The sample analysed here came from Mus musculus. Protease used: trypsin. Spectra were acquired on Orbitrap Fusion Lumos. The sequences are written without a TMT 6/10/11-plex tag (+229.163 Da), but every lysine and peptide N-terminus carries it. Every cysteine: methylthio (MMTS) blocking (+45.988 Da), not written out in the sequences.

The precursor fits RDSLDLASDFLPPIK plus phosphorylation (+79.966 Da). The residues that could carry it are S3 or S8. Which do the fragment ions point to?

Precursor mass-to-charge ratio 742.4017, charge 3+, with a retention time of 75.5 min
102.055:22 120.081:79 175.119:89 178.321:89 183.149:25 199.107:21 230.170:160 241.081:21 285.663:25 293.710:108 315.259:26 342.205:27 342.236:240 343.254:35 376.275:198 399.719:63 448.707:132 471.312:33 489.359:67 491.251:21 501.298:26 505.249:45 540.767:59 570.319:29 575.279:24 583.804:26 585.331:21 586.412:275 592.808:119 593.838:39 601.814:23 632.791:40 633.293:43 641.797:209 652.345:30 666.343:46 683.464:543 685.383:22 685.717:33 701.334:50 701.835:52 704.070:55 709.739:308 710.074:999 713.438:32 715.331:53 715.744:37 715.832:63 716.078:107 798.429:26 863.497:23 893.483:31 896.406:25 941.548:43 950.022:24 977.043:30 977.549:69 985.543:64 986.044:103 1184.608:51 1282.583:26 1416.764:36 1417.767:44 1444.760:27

S3 is the modified position, so the peptide reads RDS(ph)LDLASDFLPPIK. S3, not S8, is consistent with b5^2 at 448.707, b6^2 at 505.249 and b7^2 at 540.767.

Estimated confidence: 99%
Fragment assignments: 376.275 = y1, 489.359 = y2, 586.412 = y3, 293.710 = y3^2, 683.464 = y4, 342.236 = y4^2, 501.298 = b2, 896.406 = b5, 448.707 = b5^2, 505.249 = b6^2, 540.767 = b7^2, 1282.583 = b9, 641.797 = b9^2, 715.331 = b10^2, 570.319 = b3-98, 285.663 = b3-98^2, 342.205 = b4-98^2, 798.429 = b5-98, 399.719 = b5-98^2, 575.279 = b8-18^2, 1184.608 = b9-98, 592.808 = b9-98^2, 632.791 = b9-18^2, 666.343 = b10-98^2, 1444.760 = b11-98, 709.739 = p-98^3, 120.081 = imm. F, 230.170 = cleaved tag, 633.293 = b9-18^2+i, 715.832 = b10^2+i